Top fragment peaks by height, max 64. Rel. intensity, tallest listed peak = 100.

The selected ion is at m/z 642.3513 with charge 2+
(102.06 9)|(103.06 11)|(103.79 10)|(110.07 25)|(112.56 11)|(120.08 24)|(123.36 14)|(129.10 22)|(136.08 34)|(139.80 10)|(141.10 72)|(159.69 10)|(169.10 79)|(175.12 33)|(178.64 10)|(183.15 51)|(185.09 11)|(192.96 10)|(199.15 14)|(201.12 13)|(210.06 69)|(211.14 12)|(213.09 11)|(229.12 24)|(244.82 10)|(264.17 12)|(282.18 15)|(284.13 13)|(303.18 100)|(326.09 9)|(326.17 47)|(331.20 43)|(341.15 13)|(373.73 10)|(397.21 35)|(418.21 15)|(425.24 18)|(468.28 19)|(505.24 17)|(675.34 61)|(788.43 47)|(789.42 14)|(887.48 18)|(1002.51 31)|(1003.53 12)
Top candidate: APIDVLGLSN[Deamidated]GAR
Certainty: confident
Modified residues: deamidation on N10 | Molecular formula: C55H94N16O19 | Calculated mass: 1282.6881 Da | Precursor mass error: -0.1 ppm | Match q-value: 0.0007 | Organism: Cupriavidus necator | Measured neutral mass: 1282.688 Da | Order taken from the database: A1-P2, G7-L8, G11-A12
Ions assigned: 141.10 is a2; 169.10 is b2; 175.12 is y1; 183.15 is PI-CO internal; 201.12 is LS internal; 211.14 is PI internal; 229.12 is ID internal; 264.17 is b3-H2O; 282.18 is b3; 303.18 is y3; 326.17 is PID internal; 397.21 is b4; 418.21 is y4; 425.24 is PIDV internal; 505.24 is y5; 675.34 is y7; 788.43 is y8; 887.48 is y9; 1002.51 is y10

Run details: Biological source: Cupriavidus necator H16. Recorded for this sample: strain: Re2058/pCB113 (derived from H16); material: promoter pull-down eluate from crude protein extract; medium: mineral salts medium with canola oil and urea; treatment: promoter DNA pull-down. Enzymatic digestion was performed using trypsin. MS/MS acquired on Q Exactive HF. The peak lists were processed by MaxQuant, which moves fragments of known charge to their 1+ m/z.